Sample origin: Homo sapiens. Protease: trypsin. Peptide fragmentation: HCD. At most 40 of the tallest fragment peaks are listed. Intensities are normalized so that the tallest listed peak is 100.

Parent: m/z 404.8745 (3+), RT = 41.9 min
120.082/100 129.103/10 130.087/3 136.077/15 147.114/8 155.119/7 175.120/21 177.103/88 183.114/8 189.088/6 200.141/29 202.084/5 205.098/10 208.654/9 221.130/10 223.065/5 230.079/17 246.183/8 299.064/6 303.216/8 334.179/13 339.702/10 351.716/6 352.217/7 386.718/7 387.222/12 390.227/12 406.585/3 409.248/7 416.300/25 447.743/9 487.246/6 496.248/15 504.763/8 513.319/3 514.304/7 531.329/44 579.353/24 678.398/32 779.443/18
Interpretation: GFNDTFDLKR (confident, 99%)
Molecular formula: C54H81N15O17; Intensity explained: 73%; Precursor neutral mass: 1211.602 Da; Order not shown by the fragments: G1-F2
Marked peaks: F immonium = 120.082 | y1 = 175.120 | a2 = 177.103 | y3-NH3^2 = 200.141 | internal ND-CO = 202.084 | b2 = 205.098 | y3^2 = 208.654 | internal ND = 230.079 | y2 = 303.216 | y5^2 = 339.702 | y6^2 = 390.227 | y3 = 416.300 | y7^2 = 447.743 | y8-NH3^2 = 496.248 | y8^2 = 504.763 | y4-H2O = 513.319 | y4-NH3 = 514.304 | y4 = 531.329 | y5 = 678.398 | y6 = 779.443